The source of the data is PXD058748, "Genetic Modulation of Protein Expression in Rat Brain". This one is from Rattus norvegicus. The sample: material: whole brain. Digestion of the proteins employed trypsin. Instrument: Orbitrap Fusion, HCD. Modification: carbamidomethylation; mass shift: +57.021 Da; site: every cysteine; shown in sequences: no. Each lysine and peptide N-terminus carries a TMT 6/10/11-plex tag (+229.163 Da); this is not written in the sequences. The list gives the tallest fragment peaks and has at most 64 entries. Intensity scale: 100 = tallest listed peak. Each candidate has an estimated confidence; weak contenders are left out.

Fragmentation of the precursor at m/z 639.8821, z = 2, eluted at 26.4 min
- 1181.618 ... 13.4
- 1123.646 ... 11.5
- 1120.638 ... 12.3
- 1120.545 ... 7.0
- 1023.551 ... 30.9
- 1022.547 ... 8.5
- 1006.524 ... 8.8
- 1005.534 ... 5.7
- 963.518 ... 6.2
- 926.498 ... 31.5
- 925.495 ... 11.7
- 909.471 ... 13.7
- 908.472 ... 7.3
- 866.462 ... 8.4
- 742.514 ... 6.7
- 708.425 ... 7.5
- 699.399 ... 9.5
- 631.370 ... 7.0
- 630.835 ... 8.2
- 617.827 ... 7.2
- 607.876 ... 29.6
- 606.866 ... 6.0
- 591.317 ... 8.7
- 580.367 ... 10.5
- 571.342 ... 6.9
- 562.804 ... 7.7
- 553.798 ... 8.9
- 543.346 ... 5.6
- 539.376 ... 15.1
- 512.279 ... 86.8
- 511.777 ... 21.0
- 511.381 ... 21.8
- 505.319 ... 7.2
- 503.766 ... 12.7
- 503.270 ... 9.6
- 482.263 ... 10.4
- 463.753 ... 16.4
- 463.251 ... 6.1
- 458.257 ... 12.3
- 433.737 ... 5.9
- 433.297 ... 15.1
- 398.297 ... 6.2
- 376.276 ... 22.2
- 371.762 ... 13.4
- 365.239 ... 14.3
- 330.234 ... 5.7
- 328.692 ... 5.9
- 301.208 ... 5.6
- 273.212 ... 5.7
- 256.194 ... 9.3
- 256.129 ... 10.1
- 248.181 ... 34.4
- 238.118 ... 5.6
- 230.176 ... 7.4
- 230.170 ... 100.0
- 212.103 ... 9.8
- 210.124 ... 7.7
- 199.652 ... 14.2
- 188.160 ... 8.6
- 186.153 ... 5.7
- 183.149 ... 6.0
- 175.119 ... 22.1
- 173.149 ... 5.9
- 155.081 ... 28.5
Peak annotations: [(376.276, "y1 +K"), (433.297, "y2 +G"), (580.367, "y3 +F"), (708.425, "y4 +Q"), (458.257, "b2 +NN"), (571.342, "b3 +L"), (699.399, "b4 +Q"), (543.346, "a3"), (631.370, "prec-17^2"), (230.170, "tag ion")]
Leading candidate: NNLQFGK
Posterior probability: 90%
Molecular formula: C52[13C]8H97N13[15N]2O15; Theoretical neutral mass: 1277.7498 Da; Mass error: -0.1 ppm; Share of listed intensity explained: 22%; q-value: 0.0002; Source protein: Macrophage colony-stimulating factor 1 receptor (Csf1r, Q00495); Measured neutral mass: 1277.750 Da; Order taken from the database: N1-N2